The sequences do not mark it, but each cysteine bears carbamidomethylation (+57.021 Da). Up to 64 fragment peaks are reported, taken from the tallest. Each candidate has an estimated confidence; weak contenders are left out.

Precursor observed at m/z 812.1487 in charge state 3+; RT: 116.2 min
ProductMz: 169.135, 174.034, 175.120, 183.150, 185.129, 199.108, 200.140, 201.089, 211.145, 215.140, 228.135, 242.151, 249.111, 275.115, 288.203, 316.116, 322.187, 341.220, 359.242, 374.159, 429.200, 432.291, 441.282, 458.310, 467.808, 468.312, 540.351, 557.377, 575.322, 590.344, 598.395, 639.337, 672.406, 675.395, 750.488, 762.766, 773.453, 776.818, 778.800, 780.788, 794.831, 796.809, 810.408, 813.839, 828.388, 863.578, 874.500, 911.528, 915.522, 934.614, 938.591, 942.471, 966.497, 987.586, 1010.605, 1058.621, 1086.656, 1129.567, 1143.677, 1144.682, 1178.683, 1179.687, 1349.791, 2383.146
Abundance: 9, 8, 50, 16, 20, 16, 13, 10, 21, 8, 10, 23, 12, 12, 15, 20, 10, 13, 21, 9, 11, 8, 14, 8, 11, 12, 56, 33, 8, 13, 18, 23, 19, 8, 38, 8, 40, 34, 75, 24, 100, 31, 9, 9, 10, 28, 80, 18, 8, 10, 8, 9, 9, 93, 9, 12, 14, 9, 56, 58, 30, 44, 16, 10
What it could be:
#1 KALGAVPILAEDLGVITTDVVALR	confident
Molecular formula: C110H192N28O33
Error: +1.5 ppm
Share of listed intensity explained: 61%
Cleavages seen: 18 of 23
Precursor neutral mass: 2433.424 Da
Order not fixed by the main ion series: K1-A2, L3-A5, P7-I8, E11-D12
Peaks accounted for: 175.120: y1+; 288.203: y2+; 359.242: y3+; 458.310: y4+; 557.377: y5+; 672.406: y6+; 773.453: y7+; 874.500: y8+; 987.586: y9+; 1086.656: y10+; 1143.677: y11+; 200.140: b2+; 441.282: b5+; 540.351: b6+; 750.488: b8+; 863.578: b9+; 432.291: b9++; 934.614: b10+; 467.808: b10++; 1178.683: b12+; 183.150: internal PI-CO; 185.129: internal AL; 201.089: internal AE; 211.145: internal PI; 215.140: internal IT; 228.135: internal GAV; 242.151: internal ALG; 316.116: internal AED; 341.220: internal LGAV; 429.200: internal LAED; 639.337: internal PILAED; 468.312: b10++ isotope; 1144.682: y11+ isotope

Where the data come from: The sample analysed here came from Chlamydomonas reinhardtii. The study examines how the LHC-like protein LHL4, induced by UV-B and blue light photoreceptor signalling in Chlamydomonas reinhardtii, protects photosystem II under light stress. Crosslinking mass spectrometry was applied to LHL4-containing blue native gel bands from thylakoids to map its interaction with monomeric photosystem II core complexes. Digestion: trypsin. The measurements were made on Orbitrap Exploris 480.